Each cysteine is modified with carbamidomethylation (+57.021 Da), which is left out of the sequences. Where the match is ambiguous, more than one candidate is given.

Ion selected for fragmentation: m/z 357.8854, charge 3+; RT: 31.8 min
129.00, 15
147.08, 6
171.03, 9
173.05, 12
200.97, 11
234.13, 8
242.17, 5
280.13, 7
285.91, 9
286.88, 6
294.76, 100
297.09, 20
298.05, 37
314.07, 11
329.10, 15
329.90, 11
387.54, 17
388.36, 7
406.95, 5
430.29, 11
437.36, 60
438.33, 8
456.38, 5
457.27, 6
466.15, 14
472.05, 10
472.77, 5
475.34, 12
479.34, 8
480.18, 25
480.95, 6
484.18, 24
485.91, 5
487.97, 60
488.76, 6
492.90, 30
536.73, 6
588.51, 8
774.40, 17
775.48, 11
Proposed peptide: PTVGELKLSK (0.99)
PTMs: none; Molecular formula: C48H86N12O15; Precursor mass error: +0.8 ppm; Explained intensity: 64%; Bonds covered: 7 of 9; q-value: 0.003; Termini: one end was not made by the enzyme; Stretches of unproven order: G4-E5, K7-L8
Fragment matches: 129.00 [y1-H2O], 147.08 [y1], 171.03 [a2], 234.13 [y2], 280.13 [b3-H2O], 294.76 [y5^2+], 298.05 [b3], 329.10 [y3-H2O], 387.54 [y7^2+], 437.36 [y8^2+], 457.27 [y4-H2O], 466.15 [b5-H2O], 475.34 [y4], 484.18 [b5], 487.97 [y9^2+], 588.51 [y5], 774.40 [y7]

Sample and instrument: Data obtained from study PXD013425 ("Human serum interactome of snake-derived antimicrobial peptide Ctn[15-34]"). Sample organism: Homo sapiens. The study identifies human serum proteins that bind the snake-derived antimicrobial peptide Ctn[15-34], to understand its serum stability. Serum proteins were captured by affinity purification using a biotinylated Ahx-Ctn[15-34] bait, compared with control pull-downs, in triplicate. The enzyme used for digestion was trypsin. Instrument = LTQ Orbitrap Velos; fragmentation = CID. The fragment scans are low resolution (about ±0.5 m/z).